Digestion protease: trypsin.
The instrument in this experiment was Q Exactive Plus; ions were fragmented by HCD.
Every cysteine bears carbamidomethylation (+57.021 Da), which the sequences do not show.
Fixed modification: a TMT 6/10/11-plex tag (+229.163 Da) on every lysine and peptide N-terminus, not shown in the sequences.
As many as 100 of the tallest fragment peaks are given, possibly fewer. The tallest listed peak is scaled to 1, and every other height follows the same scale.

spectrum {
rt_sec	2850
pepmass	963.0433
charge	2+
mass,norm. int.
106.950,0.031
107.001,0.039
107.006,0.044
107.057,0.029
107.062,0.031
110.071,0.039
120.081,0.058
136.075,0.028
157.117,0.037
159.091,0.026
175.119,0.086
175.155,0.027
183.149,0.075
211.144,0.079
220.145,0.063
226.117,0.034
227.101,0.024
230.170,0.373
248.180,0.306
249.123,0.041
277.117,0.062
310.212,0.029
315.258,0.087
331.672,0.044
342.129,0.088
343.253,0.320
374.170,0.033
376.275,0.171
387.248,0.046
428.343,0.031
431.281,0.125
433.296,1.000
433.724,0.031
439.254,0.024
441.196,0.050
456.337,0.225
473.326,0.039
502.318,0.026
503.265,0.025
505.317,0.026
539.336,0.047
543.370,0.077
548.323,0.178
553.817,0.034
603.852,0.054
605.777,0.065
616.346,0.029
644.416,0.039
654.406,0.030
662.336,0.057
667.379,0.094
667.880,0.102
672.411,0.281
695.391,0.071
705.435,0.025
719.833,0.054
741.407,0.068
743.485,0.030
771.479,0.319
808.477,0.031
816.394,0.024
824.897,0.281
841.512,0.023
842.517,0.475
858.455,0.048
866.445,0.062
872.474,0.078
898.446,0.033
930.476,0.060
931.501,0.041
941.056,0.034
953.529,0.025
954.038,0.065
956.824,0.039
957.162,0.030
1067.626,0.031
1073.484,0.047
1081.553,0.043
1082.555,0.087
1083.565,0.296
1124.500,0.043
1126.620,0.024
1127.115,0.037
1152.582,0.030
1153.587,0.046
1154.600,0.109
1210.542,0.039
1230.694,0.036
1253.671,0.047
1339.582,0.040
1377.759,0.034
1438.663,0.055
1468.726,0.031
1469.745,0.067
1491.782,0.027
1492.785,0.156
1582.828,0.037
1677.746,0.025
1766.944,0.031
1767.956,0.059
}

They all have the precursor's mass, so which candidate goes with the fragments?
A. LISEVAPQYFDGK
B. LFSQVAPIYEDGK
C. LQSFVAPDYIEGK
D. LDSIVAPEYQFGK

Candidate A. Matched b and y ions stand at 20 for A, 8 for B, 6 for C and 5 for D.

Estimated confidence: confident
Explained peaks: 120.081 [imm(F)] | 136.075 [imm(Y)] | 226.117 [internal PQ] | 230.170 [whole tag] | 315.258 [a1] | 343.253 [b1] | 376.275 [y1] | 428.343 [a2] | 433.296 [y2] | 456.337 [b2] | 543.370 [b3] | 548.323 [y3] | 644.416 [a4] | 654.406 [b4-H2O] | 672.411 [b4] | 695.391 [y4] | 743.485 [a5] | 771.479 [b5] | 842.517 [b6] | 858.455 [y5] | 954.038 [p-H2O²⁺] | 1067.626 [b8] | 1083.565 [y7] | 1154.600 [y8] | 1230.694 [b9] | 1253.671 [y9] | 1377.759 [b10] | 1469.745 [y11] | 1492.785 [b11] | 1582.828 [y12]